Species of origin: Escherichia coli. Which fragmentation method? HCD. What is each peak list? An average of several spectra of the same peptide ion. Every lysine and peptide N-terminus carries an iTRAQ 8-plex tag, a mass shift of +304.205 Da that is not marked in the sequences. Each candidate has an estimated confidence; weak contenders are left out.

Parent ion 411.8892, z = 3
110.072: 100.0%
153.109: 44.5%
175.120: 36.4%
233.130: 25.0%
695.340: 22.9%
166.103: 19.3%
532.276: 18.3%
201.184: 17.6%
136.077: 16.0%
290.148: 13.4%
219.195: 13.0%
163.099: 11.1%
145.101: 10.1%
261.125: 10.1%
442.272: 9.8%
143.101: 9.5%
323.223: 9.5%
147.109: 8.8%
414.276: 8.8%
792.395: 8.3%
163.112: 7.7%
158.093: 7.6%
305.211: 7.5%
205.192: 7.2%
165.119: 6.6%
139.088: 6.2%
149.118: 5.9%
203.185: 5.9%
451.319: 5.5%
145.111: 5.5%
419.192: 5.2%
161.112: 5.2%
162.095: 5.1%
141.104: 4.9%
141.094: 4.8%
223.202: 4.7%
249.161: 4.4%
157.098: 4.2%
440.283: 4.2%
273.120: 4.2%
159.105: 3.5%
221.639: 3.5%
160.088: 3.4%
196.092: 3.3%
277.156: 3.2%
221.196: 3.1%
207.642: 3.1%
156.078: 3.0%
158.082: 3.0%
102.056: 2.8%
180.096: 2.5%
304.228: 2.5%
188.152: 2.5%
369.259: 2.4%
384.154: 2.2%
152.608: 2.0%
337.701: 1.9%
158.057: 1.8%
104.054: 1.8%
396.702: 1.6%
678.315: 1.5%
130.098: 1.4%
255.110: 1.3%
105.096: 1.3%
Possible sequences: {"HPYLEDR": "high"}
Elemental formula: C48[13C]7H84N15[15N]O16; Share of listed intensity explained: 53%; Protein: ATP synthase gamma chain (atpG, P0ABA6); Residues: 65-71; Species: Escherichia coli
Annotated peaks:
* 175.120 = y1
* 290.148 = y2
* 419.192 = y3
* 532.276 = y4
* 695.340 = y5
* 792.395 = y6
* 396.702 = y6^2
* 442.272 = b1
* 221.639 = b1^2
* 158.093 = y1-NH3
* 273.120 = y2-NH3
* 678.315 = y5-NH3
* 414.276 = a1
* 233.130 = int. PY-CO
* 249.161 = int. YL-CO
* 261.125 = int. PY
* 277.156 = int. YL
* 102.056 = Imm-E
* 110.072 = Imm-H
* 136.077 = Imm-Y
* 305.211 = cleaved tag